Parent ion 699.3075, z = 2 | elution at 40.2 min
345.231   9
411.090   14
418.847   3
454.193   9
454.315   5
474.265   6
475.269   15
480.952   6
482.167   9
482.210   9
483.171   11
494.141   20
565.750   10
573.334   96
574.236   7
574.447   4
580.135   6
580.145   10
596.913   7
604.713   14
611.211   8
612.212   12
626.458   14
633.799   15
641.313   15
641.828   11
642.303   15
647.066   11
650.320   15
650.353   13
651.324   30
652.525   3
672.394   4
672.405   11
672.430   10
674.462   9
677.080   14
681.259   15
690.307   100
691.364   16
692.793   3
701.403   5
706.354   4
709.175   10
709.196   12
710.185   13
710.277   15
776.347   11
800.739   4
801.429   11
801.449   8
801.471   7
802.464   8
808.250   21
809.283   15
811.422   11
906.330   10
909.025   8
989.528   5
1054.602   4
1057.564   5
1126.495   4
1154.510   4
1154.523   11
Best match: QDS(+79.97)WEVVEGLR (99%)
Elemental formula: C57H89N16O23P
Calculated monoisotopic mass: 1396.6024 Da
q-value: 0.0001
Protein match: Oxysterol-binding protein-related protein 3 (OSBPL3, Q9H4L5)
Order not shown by the fragments: Q1-D2, G9-R11
Explained peaks:
  690.307 p-H2O^2
  573.334 y5
  808.250 b6-NH3
  650.320 p-H3PO4^2
  411.090 b3
  709.196 b5-NH3
  1154.523 y9
  672.405 y6
  906.330 b7-H2O
  580.145 b4-NH3
  345.231 y3
  801.449 y7
  474.265 y4

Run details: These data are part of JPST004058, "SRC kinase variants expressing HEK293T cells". The sample is from Homo sapiens. The protease used was trypsin.